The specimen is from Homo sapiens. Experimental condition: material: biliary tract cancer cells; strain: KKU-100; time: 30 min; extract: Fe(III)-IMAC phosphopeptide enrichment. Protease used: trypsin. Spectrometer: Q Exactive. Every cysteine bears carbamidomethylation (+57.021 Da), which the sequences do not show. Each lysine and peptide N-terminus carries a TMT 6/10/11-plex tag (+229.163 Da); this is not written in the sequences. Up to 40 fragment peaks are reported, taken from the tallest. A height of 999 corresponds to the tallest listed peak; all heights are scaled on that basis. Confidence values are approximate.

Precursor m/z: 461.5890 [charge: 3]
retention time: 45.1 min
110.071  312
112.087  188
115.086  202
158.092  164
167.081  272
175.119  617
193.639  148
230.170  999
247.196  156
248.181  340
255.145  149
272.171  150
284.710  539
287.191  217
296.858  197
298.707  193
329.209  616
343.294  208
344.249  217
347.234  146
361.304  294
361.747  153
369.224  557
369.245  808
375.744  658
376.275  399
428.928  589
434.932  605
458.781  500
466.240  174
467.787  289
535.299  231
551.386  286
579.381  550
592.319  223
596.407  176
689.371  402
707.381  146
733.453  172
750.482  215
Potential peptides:
1. RPLPGPS[Phospho]PPR - high
Modified residues: phosphorylation on S7
Formula: C56[13C]4H101N17[15N]O17P
Monoisotopic mass: 1381.7434 Da
Matched intensity: 52%
Cleavages seen: 7 of 9
Protein match: Regulator of G-protein signaling 12 (RGS12, O14924)
Location: 10-19
Taxon: Homo sapiens
Observed mass: 1381.745 Da
Residues the ladder does not order: P2-L3, P6-S7
Matched peaks:
imm(R-NH3) 112.087
y1-NH3+ 158.092
y1+ 175.119
b1++ 193.639
tag ion 230.170
y2-NH3+ 255.145
y2+ 272.171
b3++ 298.707
b4++ 347.234
y3+ 369.224
b5++ 375.744
p-H3PO4+++ 428.928
b7-H3PO4++ 458.781
y5-H3PO4+ 535.299
b3-NH3+ 579.381
y6-H3PO4+ 592.319
b3+ 596.407
y7-H3PO4+ 689.371
b5-NH3+ 733.453
b5+ 750.482